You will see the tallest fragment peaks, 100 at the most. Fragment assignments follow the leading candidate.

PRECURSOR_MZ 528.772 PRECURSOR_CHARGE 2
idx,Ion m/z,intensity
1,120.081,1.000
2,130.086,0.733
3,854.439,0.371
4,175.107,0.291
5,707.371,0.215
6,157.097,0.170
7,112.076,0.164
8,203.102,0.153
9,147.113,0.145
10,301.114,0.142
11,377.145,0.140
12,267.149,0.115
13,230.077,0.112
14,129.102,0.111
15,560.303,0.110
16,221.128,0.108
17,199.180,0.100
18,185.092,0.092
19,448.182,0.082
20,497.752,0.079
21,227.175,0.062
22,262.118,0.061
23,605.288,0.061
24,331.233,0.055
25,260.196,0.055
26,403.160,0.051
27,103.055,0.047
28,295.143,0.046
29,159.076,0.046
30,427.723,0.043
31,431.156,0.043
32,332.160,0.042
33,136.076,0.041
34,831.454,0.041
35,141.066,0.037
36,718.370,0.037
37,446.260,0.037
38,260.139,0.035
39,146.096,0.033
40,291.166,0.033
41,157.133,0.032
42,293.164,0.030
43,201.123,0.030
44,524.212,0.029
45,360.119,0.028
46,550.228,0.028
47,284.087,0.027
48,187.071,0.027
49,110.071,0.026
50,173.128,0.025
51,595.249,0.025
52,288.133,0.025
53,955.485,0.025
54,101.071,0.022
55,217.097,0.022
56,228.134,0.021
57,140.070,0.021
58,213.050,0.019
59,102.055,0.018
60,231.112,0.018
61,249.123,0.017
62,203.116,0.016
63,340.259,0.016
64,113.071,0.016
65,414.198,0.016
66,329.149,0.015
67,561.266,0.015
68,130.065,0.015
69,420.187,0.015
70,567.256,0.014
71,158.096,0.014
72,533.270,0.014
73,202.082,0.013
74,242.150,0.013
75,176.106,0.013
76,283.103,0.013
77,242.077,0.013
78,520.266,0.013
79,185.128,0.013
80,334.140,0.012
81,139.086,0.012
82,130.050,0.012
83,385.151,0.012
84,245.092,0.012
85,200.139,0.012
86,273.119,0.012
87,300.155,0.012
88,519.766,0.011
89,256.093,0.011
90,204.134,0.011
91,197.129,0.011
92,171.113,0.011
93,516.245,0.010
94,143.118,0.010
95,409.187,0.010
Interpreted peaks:
120.08 → F immonium
129.10 → y1-H2O
130.09 → y1-NH3
147.11 → y1
157.13 → int AI-CO
159.08 → int DA-CO
175.11 → a2
185.09 → b2-H2O
185.13 → int AI
187.07 → int DA
202.08 → int ND-CO
203.10 → b2
221.13 → int TF-CO
230.08 → int ND
231.11 → int TF-H2O
249.12 → int TF
260.20 → y2
262.12 → int FN
267.15 → int FF-CO
295.14 → int FF
300.16 → int DAI
301.11 → int NDA
331.23 → y3
332.16 → b3-H2O
377.15 → int FND
409.19 → int FFN
414.20 → int NDAI
427.72 → y7++
446.26 → y4
448.18 → int FNDA
519.77 → prec-H2O++
520.27 → prec-H2O++ isotope
524.21 → int FFND
560.30 → y5
707.37 → y6
854.44 → y7
955.49 → y8
Candidate: TTFFNDAIK - 99%
PTMs: none
Elemental formula: C49H73N11O15
Calculated monoisotopic mass: 1055.5288 Da
Bond coverage: 8 of 8
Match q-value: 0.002
Specificity: one end was not made by the enzyme

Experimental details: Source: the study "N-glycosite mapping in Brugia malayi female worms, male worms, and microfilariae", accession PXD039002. The sample was prepared from Brugia malayi. Conditions of this sample: material: microfilariae; time: microfilariae; treatment: PNGase F deglycosylation in 18O water; extract: total tryptic peptides (no enrichment). The protease here was trypsin. Note that the data were acquired on Q Exactive with HCD fragmentation.